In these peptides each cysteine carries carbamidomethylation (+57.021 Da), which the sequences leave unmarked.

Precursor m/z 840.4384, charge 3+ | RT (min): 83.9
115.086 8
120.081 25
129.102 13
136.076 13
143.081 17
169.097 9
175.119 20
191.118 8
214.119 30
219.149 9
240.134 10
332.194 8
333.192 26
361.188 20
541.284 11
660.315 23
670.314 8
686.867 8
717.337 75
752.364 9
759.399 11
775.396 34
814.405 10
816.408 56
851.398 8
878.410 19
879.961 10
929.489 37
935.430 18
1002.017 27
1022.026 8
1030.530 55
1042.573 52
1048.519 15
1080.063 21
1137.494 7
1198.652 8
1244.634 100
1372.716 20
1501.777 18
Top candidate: AAAFVGPFGTVEKPVLCPSVTTDR (prob. 99%)
Modifications: only the fixed ones | Molecular formula: C113H179N29O34S | Monoisotopic mass: 2518.2890 Da | Mass error: +1.7 ppm | Intensity explained: 54% | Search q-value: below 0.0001 | Source protein: Cytochrome c oxidase subunit, putative (TGME49_209260, A0A125YN86) | Position in protein: 172-195 | Taxon: Toxoplasma gondii | Neutral mass: 2518.293 Da | Residues the ladder does not order: P7-F8, G9-V11, E12-K13, P18-D23
What each peak is: {"115.086": "a_2", "120.081": "Imm-F", "143.081": "b_2", "175.119": "y_1", "214.119": "b_3", "333.192": "a_4", "361.188": "b_4", "686.867": "b_14 2+", "775.396": "y_7", "879.961": "y_16 2+", "935.430": "y_8", "1002.017": "y_18 2+", "1022.026": "y_19-NH3 2+", "1030.530": "y_19 2+", "1048.519": "y_9", "1080.063": "y_20 2+", "1244.634": "y_11", "1372.716": "b_14", "1501.777": "y_13"}
Further peaks fit a co-eluting peptide: GFYDGVLLVGPCAGQK/2 at m/z 840.92, with y_3 332.194, y_6 660.315, y_7 717.337, b_7 752.364, y_8 816.408, y_9 929.489, y_10 1042.573

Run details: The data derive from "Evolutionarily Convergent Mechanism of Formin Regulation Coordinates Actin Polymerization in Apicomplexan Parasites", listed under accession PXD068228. Species: Toxoplasma gondii ME49. The proteins underwent trypsin digestion. The mass spectrometer was Orbitrap Eclipse.